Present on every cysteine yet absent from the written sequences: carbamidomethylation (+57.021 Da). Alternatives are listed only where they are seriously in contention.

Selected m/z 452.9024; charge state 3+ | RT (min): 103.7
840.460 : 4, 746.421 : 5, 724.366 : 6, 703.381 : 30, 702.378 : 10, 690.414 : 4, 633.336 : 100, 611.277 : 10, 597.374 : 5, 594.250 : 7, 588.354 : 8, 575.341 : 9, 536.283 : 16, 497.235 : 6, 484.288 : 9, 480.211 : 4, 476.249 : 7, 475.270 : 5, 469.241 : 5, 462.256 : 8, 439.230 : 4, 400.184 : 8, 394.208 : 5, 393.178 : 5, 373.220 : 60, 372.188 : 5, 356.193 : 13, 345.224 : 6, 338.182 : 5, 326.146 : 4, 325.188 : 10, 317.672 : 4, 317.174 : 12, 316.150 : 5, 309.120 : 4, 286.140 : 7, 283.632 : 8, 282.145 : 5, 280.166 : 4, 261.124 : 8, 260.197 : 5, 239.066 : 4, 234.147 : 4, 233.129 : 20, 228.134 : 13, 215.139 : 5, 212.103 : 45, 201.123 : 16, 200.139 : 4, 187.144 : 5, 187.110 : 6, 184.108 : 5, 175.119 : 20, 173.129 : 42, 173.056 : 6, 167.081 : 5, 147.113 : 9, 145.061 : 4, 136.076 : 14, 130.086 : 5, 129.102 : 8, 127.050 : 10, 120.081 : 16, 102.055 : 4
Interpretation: GDINPNIPYPTR (high)
Modifications: none | Molecular formula: C60H93N17O19 | Monoisotopic mass: 1355.6834 Da | Precursor mass error: +1.5 ppm | Explained intensity: 59% | Cleavages seen: 9 of 11 | Organism: Homo sapiens | Precursor neutral mass: 1355.685 Da
Marked peaks: 175.119: y(1) | 373.220: y(3) | 536.283: y(4) | 633.336: y(5) | 317.174: y(5)^2 | 746.421: y(6) | 173.056: b(2) | 286.140: b(3) | 400.184: b(4) | 497.235: b(5) | 611.277: b(6) | 724.366: b(7) | 356.193: y(3)-17 | 480.211: b(5)-17 | 594.250: b(6)-17 | 145.061: a(2) | 372.188: a(4) | 469.241: a(5) | 184.108: NP-28 internal | 200.139: IN-28 internal | 212.103: NP internal | 228.134: IN internal | 233.129: PY-28 internal | 261.124: PY internal | 325.188: INP internal | 326.146: NPN internal | 439.230: INPN internal | 136.076: Imm-Y

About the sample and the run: The analysed material came from Homo sapiens. Conditions of this sample: material: colorectal tissue, microdissected cells (FFPE); clinical group: adenoma. Protease used: trypsin. The fragments were produced by HCD.